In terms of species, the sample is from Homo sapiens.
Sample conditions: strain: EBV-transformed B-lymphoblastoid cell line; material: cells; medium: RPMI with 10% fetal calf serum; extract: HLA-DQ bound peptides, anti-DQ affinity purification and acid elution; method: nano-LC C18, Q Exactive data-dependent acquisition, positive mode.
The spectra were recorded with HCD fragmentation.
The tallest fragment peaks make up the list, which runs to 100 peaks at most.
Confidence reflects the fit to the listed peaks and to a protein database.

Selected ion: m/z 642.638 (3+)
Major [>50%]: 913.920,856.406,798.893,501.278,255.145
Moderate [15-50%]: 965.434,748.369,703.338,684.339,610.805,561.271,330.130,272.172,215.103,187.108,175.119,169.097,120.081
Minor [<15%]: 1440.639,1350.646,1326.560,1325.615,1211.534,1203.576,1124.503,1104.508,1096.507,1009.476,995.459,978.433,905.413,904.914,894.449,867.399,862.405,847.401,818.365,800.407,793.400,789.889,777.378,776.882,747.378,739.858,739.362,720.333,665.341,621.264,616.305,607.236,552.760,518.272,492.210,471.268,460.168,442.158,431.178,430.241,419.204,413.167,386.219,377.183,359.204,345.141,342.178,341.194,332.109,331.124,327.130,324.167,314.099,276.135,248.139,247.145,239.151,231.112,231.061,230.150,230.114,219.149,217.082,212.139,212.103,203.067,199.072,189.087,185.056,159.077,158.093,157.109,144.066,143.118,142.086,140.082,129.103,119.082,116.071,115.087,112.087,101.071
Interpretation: VDDTQFVRFDSDAASPR (prob. 99%)
Mods: none; Cleavages seen: 16 of 16; Stretches of unproven order: none
Assignments:
101.071,immonium Q
112.087,immonium R-NH3
120.081,immonium F
157.109,y1-H2O
158.093,y1-NH3
159.077,internal AS
175.119,y1
185.056,internal DS-H2O
187.108,a2
189.087,internal DT-CO
199.072,internal DT-H2O
203.067,internal DS
212.103,internal TQ-H2O
215.103,b2
217.082,internal DT
219.149,internal FV-CO
230.114,internal TQ
231.061,internal DD
247.145,internal FV
248.139,internal QF-CO
255.145,y2-NH3
272.172,y2
276.135,internal QF
314.099,internal DDT-H2O
327.130,internal DTQ-H2O
330.130,b3
332.109,internal DDT
341.194,y3-H2O
342.178,y3-NH3
345.141,internal DTQ
359.204,y3
377.183,internal TQF
413.167,b4-H2O
419.204,internal RFD
430.241,y4
431.178,b4
460.168,internal DDTQ
492.210,internal DTQF
501.278,y5
518.272,internal VRFD
552.760,y10-NH3^2
561.271,y10^2
610.805,y11^2
616.305,y6
684.339,y12^2
703.338,y7
739.362,y13-H2O^2
739.858,y13-NH3^2
748.369,y13^2
789.889,y14-H2O^2
798.893,y14^2
818.365,y8
847.401,y15-H2O^2
856.406,y15^2
867.399,b16-H2O^2
904.914,y16-H2O^2
905.413,y16-NH3^2
913.920,y16^2
965.434,y9
1104.508,y10-NH3
1203.576,y11-NH3
1350.646,y12-NH3